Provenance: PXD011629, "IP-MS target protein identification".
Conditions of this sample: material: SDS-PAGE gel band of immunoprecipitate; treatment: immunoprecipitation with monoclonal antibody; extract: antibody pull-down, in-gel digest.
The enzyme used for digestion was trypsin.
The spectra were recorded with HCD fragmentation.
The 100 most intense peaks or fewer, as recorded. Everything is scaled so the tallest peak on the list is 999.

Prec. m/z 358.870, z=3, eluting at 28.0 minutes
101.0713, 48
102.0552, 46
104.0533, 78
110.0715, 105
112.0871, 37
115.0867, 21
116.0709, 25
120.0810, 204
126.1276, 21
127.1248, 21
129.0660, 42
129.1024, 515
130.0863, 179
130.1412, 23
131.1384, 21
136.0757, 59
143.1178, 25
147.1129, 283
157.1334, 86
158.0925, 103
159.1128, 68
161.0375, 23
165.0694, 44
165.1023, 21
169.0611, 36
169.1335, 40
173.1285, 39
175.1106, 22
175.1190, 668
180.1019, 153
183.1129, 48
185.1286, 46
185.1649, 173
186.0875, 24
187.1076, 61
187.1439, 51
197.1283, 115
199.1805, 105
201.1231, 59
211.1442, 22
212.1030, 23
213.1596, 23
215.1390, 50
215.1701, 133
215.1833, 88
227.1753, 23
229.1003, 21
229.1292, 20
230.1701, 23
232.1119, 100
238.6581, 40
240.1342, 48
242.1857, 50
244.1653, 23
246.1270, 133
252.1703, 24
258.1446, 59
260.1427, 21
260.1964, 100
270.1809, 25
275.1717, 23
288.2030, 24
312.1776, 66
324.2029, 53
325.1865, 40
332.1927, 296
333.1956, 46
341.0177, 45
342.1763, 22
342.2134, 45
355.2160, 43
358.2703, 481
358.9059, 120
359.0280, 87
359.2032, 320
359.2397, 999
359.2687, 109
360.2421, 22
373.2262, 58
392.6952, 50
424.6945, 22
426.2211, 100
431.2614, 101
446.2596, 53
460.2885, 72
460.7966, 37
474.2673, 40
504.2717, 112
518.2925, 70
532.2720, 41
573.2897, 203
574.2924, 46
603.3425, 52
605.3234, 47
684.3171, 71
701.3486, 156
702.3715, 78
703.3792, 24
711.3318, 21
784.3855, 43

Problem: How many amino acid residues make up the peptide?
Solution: Residue count: 10.

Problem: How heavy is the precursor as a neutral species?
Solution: 1073.588 Da, from (m/z − 1.00728) × 3.

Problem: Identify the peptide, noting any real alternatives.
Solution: MKLPSSVGQK 99%

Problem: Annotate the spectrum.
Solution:
129.1024  y(1)-H2O
332.1927  y(3)
147.1129  y(1)
130.0863  y(1)-NH3
431.2614  y(4)
702.3715  y(7)
104.0533  imm. M
518.2925  y(5)
258.1446  y(2)-NH3
373.2262  b(3)
101.0713  imm. Q
605.3234  y(6)
333.1956  y(3) 13C
355.2160  b(3)-H2O
703.3792  y(7) 13C
275.1717  y(2)
260.1427  b(2)

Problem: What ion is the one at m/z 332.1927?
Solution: m/z 332.1927: y(3), the last 3 residues (GQK), charge 1+.